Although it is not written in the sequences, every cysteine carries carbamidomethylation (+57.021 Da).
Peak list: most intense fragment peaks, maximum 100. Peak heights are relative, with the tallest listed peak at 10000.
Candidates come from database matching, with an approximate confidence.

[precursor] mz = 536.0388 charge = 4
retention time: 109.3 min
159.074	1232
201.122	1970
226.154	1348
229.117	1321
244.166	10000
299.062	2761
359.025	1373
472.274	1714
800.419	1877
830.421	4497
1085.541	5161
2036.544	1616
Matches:
#1 ADVLKSDIQDLLDSGVDIPK (confidence 60%)
Ions assigned: 159.074 = a2+, 201.122 = internal DI-CO, 226.154 = y2-H2O+, 229.117 = internal DI, 244.166 = y2+, 472.274 = y4+, 830.421 = y8+, 1085.541 = b10+

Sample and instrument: Sample species: Streptococcus mutans serotype C. Sample conditions: material: cytoplasmic membrane; medium: Terleckyj defined medium; genotype: srtA deletion. Digestion was done with trypsin. Instrument: Q Exactive HF.